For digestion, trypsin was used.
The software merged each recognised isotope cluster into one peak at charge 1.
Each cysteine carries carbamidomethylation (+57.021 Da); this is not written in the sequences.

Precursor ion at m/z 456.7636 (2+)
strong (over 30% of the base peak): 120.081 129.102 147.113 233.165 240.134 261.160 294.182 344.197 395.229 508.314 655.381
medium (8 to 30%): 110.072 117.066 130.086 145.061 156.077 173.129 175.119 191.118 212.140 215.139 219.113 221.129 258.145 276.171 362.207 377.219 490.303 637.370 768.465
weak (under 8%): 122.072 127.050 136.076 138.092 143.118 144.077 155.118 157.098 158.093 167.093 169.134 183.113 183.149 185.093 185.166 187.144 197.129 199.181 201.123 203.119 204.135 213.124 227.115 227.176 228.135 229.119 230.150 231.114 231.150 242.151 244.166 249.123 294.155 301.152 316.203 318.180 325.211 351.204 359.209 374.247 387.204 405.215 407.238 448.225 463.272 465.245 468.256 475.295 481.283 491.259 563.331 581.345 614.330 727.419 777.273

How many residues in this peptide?
It contains 8 residues.

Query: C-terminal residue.
Lysine, K.

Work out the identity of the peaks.
a2 117.066, imm(F) 120.081, b2-H2O 127.050, y1-H2O 129.102, y1-NH3 130.086, b2 145.061, y1 147.113, int. SI-CO 173.129, int. SI-H2O 183.113, int. LT-CO 187.144, int. LT-H2O 197.129, int. SI 201.123, int. LT 215.139, int. TF-CO 221.129, a3 230.150, int. TF-H2O 231.114, int. IF-CO 233.165, b3-H2O 240.134, int. TF 249.123, b3 258.145, int. IF 261.160, y2-H2O 276.171, y2 294.182, int. FLT-H2O 344.197, int. FLT 362.207, int. IFL 374.247, y3-H2O 377.219, b4-H2O 387.204, y3 395.229, b4 405.215, int. IFLT 475.295, y4-H2O 490.303, y4 508.314, y5-H2O 637.370, y5 655.381, y6 768.465

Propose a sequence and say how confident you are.
GSIFLTFK
Confidence: 99%
Alternatives: none close